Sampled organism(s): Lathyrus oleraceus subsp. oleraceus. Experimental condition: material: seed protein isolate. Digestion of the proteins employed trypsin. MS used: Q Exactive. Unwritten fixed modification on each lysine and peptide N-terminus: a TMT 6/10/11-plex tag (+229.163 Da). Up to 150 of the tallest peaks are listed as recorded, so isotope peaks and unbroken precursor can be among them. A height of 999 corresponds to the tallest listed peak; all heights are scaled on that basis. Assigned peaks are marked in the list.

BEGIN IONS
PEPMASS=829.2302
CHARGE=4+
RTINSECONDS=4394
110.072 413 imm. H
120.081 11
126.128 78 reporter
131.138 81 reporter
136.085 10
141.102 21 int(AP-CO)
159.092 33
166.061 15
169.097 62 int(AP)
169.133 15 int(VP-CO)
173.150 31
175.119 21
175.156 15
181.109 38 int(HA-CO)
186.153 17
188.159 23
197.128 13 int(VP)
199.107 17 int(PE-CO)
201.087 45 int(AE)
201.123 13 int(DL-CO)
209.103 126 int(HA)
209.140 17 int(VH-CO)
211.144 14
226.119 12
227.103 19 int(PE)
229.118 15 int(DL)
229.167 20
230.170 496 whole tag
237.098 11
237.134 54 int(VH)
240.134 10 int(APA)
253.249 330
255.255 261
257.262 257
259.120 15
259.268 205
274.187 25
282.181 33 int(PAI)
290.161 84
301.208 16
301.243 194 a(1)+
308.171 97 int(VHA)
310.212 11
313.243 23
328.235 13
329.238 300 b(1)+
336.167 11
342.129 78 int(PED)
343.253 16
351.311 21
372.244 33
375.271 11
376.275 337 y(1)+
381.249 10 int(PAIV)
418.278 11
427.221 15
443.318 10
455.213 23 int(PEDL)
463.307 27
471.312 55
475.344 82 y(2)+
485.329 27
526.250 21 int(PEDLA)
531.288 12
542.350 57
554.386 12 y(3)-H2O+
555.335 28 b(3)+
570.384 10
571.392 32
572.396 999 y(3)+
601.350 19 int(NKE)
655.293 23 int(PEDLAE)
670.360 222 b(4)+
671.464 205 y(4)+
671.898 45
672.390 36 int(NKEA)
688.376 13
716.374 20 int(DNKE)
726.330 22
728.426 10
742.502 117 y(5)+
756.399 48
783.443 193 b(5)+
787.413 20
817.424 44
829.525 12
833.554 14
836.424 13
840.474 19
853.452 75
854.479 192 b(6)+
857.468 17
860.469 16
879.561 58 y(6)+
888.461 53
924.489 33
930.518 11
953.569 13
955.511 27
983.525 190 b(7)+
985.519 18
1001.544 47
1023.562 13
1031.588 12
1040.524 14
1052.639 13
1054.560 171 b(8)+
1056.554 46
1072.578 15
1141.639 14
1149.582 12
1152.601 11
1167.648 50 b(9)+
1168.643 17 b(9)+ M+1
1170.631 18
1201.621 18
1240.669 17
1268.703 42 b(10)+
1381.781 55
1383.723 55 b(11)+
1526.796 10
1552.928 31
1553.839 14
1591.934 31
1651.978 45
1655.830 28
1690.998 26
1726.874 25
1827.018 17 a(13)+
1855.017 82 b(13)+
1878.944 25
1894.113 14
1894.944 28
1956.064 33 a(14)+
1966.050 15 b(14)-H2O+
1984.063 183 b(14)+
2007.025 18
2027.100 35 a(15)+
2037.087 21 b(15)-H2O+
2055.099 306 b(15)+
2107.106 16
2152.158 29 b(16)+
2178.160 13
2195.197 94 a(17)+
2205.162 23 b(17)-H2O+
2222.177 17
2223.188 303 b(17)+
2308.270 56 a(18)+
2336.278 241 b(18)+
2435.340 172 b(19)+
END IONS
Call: VPEDLAEAITDNKEAPAIVHAVPVK (prob. 99%)
Formula: C141[13C]12H252N33[15N]3O44
Calculated monoisotopic mass: 3312.8902 Da
Share of listed intensity explained: 70%
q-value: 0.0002
Source protein: Cupin type-1 domain-containing protein (KIW84_024656, A0A9D5BCZ9)
Position in protein: 192-216
Precursor neutral mass: 3312.892 Da